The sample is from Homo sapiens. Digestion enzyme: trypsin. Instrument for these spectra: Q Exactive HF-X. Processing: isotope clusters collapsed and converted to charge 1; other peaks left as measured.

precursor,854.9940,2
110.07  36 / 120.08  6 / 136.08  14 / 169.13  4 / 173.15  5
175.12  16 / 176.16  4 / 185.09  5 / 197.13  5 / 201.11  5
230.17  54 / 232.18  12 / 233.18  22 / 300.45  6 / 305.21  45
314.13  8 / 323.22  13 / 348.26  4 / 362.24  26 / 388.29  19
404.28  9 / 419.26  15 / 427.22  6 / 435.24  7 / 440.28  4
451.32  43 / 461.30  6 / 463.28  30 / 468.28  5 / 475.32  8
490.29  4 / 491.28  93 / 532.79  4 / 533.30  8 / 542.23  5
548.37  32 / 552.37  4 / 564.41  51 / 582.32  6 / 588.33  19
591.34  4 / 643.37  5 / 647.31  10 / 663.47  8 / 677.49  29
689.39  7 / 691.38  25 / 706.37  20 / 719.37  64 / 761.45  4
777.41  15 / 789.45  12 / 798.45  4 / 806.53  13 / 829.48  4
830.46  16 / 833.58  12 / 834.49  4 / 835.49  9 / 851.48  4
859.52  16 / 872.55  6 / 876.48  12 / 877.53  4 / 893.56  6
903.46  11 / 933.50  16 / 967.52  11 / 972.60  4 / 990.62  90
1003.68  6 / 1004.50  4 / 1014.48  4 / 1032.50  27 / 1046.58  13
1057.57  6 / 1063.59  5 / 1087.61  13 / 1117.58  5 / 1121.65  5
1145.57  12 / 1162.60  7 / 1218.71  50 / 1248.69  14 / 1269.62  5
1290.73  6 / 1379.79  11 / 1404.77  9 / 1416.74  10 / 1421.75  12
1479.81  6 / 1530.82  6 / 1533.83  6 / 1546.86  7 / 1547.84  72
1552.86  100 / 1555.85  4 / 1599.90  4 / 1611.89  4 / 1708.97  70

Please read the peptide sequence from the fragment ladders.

The neutral mass is 1707.973 Da for the 2+ precursor at m/z 854.9940.

y ions in order from the C-terminus, measured from water plus a proton (19.018):
y2 564.41: +545.39 = a gap that could be K(+304.21) + L/I
y3 677.49: +113.08 = L/I
y4 806.53: +129.04 = E
y5 893.56: +87.03 = S
y6 990.62: +97.06 = P
y7 1121.65: +131.03 = M
y8 1218.71: +97.06 = P
Final y -> MH+: 490.27 = a gap that could be W, or A + D, or E + G, after taking off the terminal +304.21

b ladder (N-terminus first), start = proton (1.007):
b1 362.24: +361.23 = G with the terminal +304.21
b2 491.28: +129.04 = E
b3 588.33: +97.05 = P
b4 719.37: +131.04 = M
b6 903.46: +184.09 = a gap that could be P + S
b7 1032.50: +129.04 = E
Going from the last b ion to the whole peptide (MH+ minus water): 658.47 = an unresolved gap

The steps fix (tmtpro)-GEPMPSEL<gap 545.39>, where a mass stands for residues that they leave open. Any L could be I.

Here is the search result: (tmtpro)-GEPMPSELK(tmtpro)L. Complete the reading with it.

545.39 Da is K(tmtpro)L, whose residues add up to 545.386.
Calculated mass 1707.973 Da; observed 1707.973 Da.

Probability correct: 99%
Peak annotations:
564.41	y2
677.49	y3
806.53	y4
893.56	y5
990.62	y6
1121.65	y7
1218.71	y8
362.24	b1
491.28	b2
588.33	b3
719.37	b4
903.46	b6
1032.50	b7
789.45	b9^2+
972.60	y6-H2O
1014.48	b7-H2O
463.28	a2
691.38	a4
1004.50	a7
1708.97	precursor
314.13	PSE internal
427.22	PSEL internal
542.23	PMPSE internal
859.52	PSELK(tmtpro) internal
305.21	tag ion